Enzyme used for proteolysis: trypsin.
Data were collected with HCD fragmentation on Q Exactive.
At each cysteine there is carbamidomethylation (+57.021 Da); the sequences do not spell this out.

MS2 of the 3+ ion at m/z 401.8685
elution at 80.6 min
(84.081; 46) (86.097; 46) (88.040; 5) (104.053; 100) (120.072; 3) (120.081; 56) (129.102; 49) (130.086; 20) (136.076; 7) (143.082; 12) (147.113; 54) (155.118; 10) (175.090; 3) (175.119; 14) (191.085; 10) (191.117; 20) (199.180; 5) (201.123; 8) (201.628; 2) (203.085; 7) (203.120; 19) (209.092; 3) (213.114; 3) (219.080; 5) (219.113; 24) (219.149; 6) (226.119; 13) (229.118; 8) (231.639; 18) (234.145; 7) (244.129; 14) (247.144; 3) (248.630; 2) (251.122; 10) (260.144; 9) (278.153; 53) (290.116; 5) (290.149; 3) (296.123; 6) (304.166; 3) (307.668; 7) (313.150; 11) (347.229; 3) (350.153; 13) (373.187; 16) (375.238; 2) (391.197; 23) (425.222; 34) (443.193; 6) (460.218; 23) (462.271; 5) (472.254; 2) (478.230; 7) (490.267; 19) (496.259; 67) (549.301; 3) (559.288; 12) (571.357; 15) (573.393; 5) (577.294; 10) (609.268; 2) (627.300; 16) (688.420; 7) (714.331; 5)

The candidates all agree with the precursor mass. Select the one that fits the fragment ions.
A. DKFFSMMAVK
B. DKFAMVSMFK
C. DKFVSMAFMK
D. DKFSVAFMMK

Answer: C

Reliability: 0.99
Assigned peaks: 84.08 imm K-NH3 | 88.04 a1+ | 104.05 imm M | 120.08 imm F | 129.10 y1-H2O+ | 130.09 y1-NH3+ | 147.11 y1+ | 175.09 internal MA-CO | 191.09 internal SM-CO | 191.12 internal AF-CO | 203.09 internal MA | 213.11 y3++ | 219.08 internal SM | 219.11 internal AF | 219.15 internal FV-CO | 226.12 b2-H2O+ | 244.13 b2+ | 247.14 internal FV | 248.63 y4++ | 260.14 y2-H2O+ | 278.15 y2+ | 290.12 internal SMA | 350.15 internal MAF | 373.19 b3-H2O+ | 375.24 internal KFV | 391.20 b3+ | 425.22 y3+ | 462.27 a4+ | 472.25 b4-H2O+ | 490.27 b4+ | 496.26 y4+ | 549.30 a5+ | 559.29 b5-H2O+ | 577.29 b5+ | 627.30 y5+ | 714.33 y6+